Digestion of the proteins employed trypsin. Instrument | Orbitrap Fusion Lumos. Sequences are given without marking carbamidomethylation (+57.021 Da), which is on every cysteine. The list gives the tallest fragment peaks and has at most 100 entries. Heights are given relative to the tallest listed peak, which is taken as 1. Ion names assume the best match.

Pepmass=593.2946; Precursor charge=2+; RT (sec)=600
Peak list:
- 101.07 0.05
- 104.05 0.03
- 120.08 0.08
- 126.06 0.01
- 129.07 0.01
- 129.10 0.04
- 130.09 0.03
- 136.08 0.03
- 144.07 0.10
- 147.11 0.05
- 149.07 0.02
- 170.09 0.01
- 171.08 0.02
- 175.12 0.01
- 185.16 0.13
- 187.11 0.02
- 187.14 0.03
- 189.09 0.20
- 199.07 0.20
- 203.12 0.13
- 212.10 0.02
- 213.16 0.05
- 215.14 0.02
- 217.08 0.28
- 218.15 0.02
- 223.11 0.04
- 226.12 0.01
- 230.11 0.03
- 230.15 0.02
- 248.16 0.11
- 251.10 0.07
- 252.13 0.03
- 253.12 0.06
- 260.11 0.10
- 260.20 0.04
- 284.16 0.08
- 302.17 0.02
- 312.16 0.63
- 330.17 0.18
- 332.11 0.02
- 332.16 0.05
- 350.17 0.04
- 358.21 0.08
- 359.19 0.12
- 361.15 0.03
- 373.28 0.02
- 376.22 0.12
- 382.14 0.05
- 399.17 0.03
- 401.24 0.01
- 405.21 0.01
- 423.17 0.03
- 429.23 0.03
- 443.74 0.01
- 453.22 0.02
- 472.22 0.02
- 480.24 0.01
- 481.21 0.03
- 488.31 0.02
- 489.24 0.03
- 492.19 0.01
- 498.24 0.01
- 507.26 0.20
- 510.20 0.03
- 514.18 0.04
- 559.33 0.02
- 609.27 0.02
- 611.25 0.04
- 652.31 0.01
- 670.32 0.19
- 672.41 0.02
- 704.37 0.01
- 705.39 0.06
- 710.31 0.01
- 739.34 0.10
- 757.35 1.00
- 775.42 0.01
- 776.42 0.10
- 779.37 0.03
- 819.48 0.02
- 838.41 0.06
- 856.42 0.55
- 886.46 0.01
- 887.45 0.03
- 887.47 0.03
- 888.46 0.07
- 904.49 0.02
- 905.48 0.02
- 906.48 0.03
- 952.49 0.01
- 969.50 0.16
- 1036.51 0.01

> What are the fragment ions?
147.11 -> y1 | 248.16 -> y2 | 376.22 -> y3 | 507.26 -> y4 | 670.32 -> y5 | 757.35 -> y6 | 856.42 -> y7 | 969.50 -> y8 | 217.08 -> b2 | 330.17 -> b3 | 429.23 -> b4 | 129.10 -> y1-H2O | 130.09 -> y1-NH3 | 230.15 -> y2-H2O | 358.21 -> y3-H2O | 359.19 -> y3-NH3 | 652.31 -> y5-H2O | 739.34 -> y6-H2O | 838.41 -> y7-H2O | 199.07 -> b2-H2O | 312.16 -> b3-H2O | 189.09 -> a2 | 302.17 -> a3 | 401.24 -> a4 | 185.16 -> internal LV-CO | 187.11 -> internal VS | 187.14 -> internal TL-CO | 212.10 -> internal QT-H2O | 213.16 -> internal LV | 215.14 -> internal TL | 230.11 -> internal QT | 260.11 -> internal MQ | 332.16 -> internal VSY-H2O | 350.17 -> internal VSY | 361.15 -> internal MQT | 382.14 -> internal SYM | 423.17 -> internal YMQ | 481.21 -> internal VSYM | 101.07 -> immonium Q | 104.05 -> immonium M | 136.08 -> immonium Y

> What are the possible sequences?
  DTLVSYMQTK, 0.99

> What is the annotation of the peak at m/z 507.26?
The ion at m/z 507.26 is y4, corresponding to the last 4 residues (MQTK), charge 1+.

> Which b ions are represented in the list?
b2, b3 and b4.

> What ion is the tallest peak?
m/z 757.35 = y6; the last 6 residues (SYMQTK), charge 1+.

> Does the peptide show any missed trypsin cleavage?
No.